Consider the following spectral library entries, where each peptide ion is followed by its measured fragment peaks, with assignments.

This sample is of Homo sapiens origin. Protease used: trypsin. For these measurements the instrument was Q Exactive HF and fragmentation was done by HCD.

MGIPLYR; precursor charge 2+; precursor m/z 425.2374
120.081 35
129.103 10
130.086 5
136.076 9 immonium Y
143.118 2
147.113 7
157.134 9
158.093 8 y1-NH3
159.092 2
161.075 5 a2
173.129 5
175.120 32 y1
176.108 11
181.097 3
183.114 2
183.150 13 int IP-CO
185.129 3
187.144 3
189.070 22 b2
199.181 1
201.124 3
202.083 2
206.093 5
211.145 12 int IP
221.129 6
223.155 2
226.120 2
231.114 7
233.166 3
238.083 13
245.096 7
249.124 3
249.160 3
251.150 2
260.197 4
266.078 11
266.161 2
274.664 8 y4++
278.151 5
284.172 3
301.130 3
302.153 4 b3
321.156 14 y2-NH3
338.183 13 y2
359.239 4
374.209 4 int PLY
379.162 4
430.279 3
434.241 3 y3-NH3
440.288 14
451.268 17 y3
472.327 9
504.286 15
514.270 3
530.311 3 y4-H2O
531.294 15 y4-NH3
539.354 5
548.321 100 y4
585.410 3
600.385 3
603.355 2
661.405 4 y5
718.426 22 y6
735.410 3
ID confidence: almost certain

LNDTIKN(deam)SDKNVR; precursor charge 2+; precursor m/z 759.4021
129.103 17
175.119 15 y1
179.594 3
183.113 5
187.145 3
189.848 3
208.352 5
211.108 4 b2-NH3
217.083 7 int DT
228.135 15 b2
230.078 7 int ND
240.374 3
242.187 4 int IK
274.188 4 y2
312.156 6
313.115 12 int NDT-H2O
326.134 2 b3-NH3
331.125 7 int NDT
343.162 16 b3
371.203 3 y3-NH3
381.178 2
388.231 4 y3
399.187 4
400.185 3
409.173 8
416.214 3 a4
426.200 32 b4-H2O
427.188 10 b4-NH3
444.210 26 b4
481.258 9 y8++
486.277 3
494.263 3
511.290 4
516.327 46 y4
522.256 2
529.299 6 a5
537.800 3 y9++
539.284 7 b5-H2O
540.276 3
557.294 5 b5
588.323 6 y10++
631.355 4 y5
636.834 2 y11-H2O++
645.837 8 y11++
694.352 3 y12-NH3++
701.363 4 y6-NH3
702.859 9 y12++
703.373 4
718.386 56 y6
741.386 4
750.397 8 precursor-H2O++
750.891 11 precursor-NH3++
787.409 4
800.413 8 b7
815.401 6 y7-H2O
816.389 11 y7-NH3
833.414 100 y7
943.502 5 y8-H2O
961.508 57 y8
1002.481 4 b9
1074.592 13 y9
1175.649 5 y10
1176.637 2
1290.670 4 y11
ID confidence: almost certain

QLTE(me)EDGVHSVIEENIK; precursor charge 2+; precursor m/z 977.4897
129.103 53 y1-H2O
130.087 38 y1-NH3
147.113 61 y1
175.120 25
196.145 39
197.129 65
214.156 87 a2
217.119 23 int TE(me)-CO
224.140 26 b2-H2O
225.099 19 int HS
225.124 24 b2-NH3
241.083 19
242.151 49 b2
245.113 28 int TE(me)
260.197 39 y2
325.188 40 b3-H2O
326.170 32 b3-NH3
341.219 18
343.198 28 b3
355.124 20 int EEN-H2O
355.160 19
357.214 19 y3-NH3
373.135 21 int EEN
374.241 41 y3
451.222 29
468.250 28 b4-H2O
469.234 22 b4-NH3
485.275 20 y4-H2O
503.287 43 y4
560.279 22
597.289 25 b5-H2O
632.326 60 y5
712.319 31 b6-H2O
745.412 57 y6
748.390 22
770.325 21 b7-NH3
809.388 26
839.395 19 b15-NH3++
844.487 36 y7
855.442 19
856.921 23 y15++
868.401 22 b8-H2O
906.460 42
922.451 19
931.513 74 y8
965.468 18
968.477 23
968.983 46 precursor-NH3++
1006.455 30 b9-NH3
1007.473 24
1068.571 100 y9
1093.486 27 b10-NH3
1094.523 33
1174.540 28
1192.570 27
1193.558 22
1224.661 40 y11
1305.640 34 b12-NH3
1306.621 21
1334.675 27
1339.673 26
1468.742 19 y13
1677.756 19 b15-NH3
1712.844 20 y15
ID confidence: highly likely

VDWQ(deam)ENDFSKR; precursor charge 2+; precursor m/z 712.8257
120.081 18 immonium F
129.103 21
130.066 22
132.081 14
136.076 23
158.093 10 y1-NH3
159.092 100 immonium W
169.098 8
170.061 14
173.093 9
173.129 7
175.119 60 y1
187.088 9
187.107 9 a2
197.129 20
201.088 25
213.087 7
215.107 8
215.140 69
216.103 7
225.124 11
243.134 25
262.151 8
268.166 7
274.120 17
274.188 31
296.161 9
299.103 6
302.117 9
316.119 8
390.247 11 y3
402.247 9
403.231 11
537.316 39 y4
559.320 24
560.275 17
597.265 9 y9-NH3++
605.783 8 y9++
646.354 54
652.345 15 y5
659.347 9
663.293 6 y10++
727.356 20
748.351 6
749.366 7 y6-NH3
766.386 32 y6
798.388 8
809.414 16
822.413 7
866.439 69
877.418 10 y7-H2O
878.407 12 y7-NH3
895.430 64 y7
981.467 52
996.499 6
1006.460 17 y8-H2O
1008.483 7
1023.485 6
1024.475 43 y8
1092.495 8
1110.510 24
1181.550 30
1210.547 13 y9
1325.584 6 y10
ID confidence: almost certain